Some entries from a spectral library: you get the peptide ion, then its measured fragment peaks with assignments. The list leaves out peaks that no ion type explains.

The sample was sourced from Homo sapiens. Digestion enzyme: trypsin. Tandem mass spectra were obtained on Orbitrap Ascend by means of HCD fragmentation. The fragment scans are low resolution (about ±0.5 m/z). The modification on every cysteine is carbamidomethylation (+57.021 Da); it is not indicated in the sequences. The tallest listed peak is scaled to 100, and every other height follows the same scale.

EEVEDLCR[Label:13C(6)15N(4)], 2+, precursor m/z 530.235
mz: 167.09, int: 7 <y1-H2O>
mz: 185.13, int: 23 <y1>
mz: 231.08, int: 22 <a2>
mz: 241.01, int: 16 <b2-H2O>
mz: 259.11, int: 21 <b2>
mz: 327.06, int: 10 <y2-H2O>
mz: 340.11, int: 11 <b3-H2O>
mz: 345.01, int: 18 <y2>
mz: 458.21, int: 46 <y3>
mz: 521.30, int: 9 <p-H2O^2>
mz: 573.27, int: 87 <y4>
mz: 574.19, int: 8 <y4 isotope>
mz: 584.31, int: 7 <b5-H2O>
mz: 684.33, int: 27 <y5-H2O>
mz: 702.36, int: 100 <y5>
mz: 703.47, int: 5 <y5 isotope>
mz: 801.45, int: 62 <y6>
mz: 930.50, int: 6 <y7>
Est. probability: 99%

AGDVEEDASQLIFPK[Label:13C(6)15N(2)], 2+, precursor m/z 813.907
mz: 234.07, int: 19 <y2-H2O>
mz: 244.08, int: 100 <b3>
mz: 252.17, int: 82 <y2>
mz: 315.13, int: 41 <a4>
mz: 325.13, int: 30 <b4-H2O>
mz: 399.20, int: 62 <y3>
mz: 512.28, int: 21 <y4>
mz: 625.40, int: 23 <y5>
mz: 716.27, int: 18 <b7>
mz: 805.12, int: 27 <p-H2O^2>
mz: 840.54, int: 26 <y7>
mz: 911.61, int: 27 <y8>
mz: 1026.69, int: 37 <y9>
mz: 1155.66, int: 77 <y10>
mz: 1284.71, int: 77 <y11>
mz: 1285.65, int: 52 <y11 isotope>
Est. probability: 99%

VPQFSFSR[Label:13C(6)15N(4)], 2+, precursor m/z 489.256
mz: 120.04, int: 11 <imm F>
mz: 167.09, int: 3 <y1-H2O>
mz: 169.10, int: 10 <a2>
mz: 185.13, int: 8 <y1>
mz: 197.04, int: 5 <b2>
mz: 272.13, int: 4 <y2>
mz: 325.19, int: 2 <b3>
mz: 382.19, int: 11 <y6-H2O^2>
mz: 419.11, int: 10 <y3>
mz: 431.16, int: 28 <y7-H2O^2 or y7-NH3^2>
mz: 439.68, int: 78 <y7^2>
mz: 506.24, int: 27 <y4>
mz: 507.28, int: 2 <y4 isotope>
mz: 635.39, int: 6 <y5-H2O>
mz: 653.38, int: 100 <y5>
mz: 763.41, int: 8 <y6-H2O>
mz: 764.41, int: 17 <y6-NH3>
mz: 781.44, int: 75 <y6>
mz: 860.41, int: 3 <y7-H2O>
mz: 878.49, int: 27 <y7>
Est. probability: 99%

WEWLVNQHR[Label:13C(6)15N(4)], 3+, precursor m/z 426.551
mz: 159.06, int: 86 <imm W>
mz: 185.16, int: 55 <y1>
mz: 288.10, int: 17 <a2>
mz: 298.16, int: 25 <b2-H2O>
mz: 316.16, int: 21 <b2>
mz: 322.16, int: 21 <y2>
mz: 389.09, int: 23 <y6^2>
mz: 433.22, int: 12 <y3-NH3>
mz: 450.27, int: 30 <y3>
mz: 564.32, int: 100 <y4>
mz: 646.35, int: 13 <y5-NH3>
mz: 663.38, int: 97 <y5>
mz: 776.48, int: 45 <y6>
Est. probability: 99%